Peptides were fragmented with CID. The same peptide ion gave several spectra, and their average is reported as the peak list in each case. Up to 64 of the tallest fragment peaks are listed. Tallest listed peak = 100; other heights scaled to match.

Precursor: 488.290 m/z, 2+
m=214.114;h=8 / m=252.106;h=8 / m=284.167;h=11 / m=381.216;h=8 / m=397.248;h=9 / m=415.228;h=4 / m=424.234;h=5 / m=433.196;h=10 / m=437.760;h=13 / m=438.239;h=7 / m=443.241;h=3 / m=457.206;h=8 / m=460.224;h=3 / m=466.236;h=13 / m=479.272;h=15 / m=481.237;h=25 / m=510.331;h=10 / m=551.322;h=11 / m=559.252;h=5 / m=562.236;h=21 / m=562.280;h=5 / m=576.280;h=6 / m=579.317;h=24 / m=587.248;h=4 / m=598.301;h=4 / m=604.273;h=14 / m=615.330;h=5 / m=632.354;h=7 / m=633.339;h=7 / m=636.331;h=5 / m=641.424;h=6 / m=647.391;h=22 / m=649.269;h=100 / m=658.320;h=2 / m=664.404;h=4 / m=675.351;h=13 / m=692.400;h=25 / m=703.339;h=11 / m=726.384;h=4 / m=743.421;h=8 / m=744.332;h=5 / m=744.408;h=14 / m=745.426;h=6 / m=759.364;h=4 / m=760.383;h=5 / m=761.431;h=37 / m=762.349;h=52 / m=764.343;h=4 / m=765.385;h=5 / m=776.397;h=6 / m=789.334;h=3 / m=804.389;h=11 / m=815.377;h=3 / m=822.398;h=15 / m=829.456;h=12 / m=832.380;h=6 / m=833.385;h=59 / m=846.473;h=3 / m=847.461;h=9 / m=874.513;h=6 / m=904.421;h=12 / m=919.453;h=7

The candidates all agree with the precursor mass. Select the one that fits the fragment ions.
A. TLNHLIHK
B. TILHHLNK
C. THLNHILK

A
Totals of matched b and y ions: 13 for A, 6 for B and 6 for C.

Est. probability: 0.99
Peaks accounted for:
284.167	y2
381.216	y6++
397.248	y3
415.228	b7++
437.760	y7++
438.239	a4
466.236	b4
510.331	y4
551.322	a5
579.317	b5
647.391	y5
664.404	a6
692.400	b6
744.408	y6-NH3
761.431	y6
829.456	b7
874.513	y7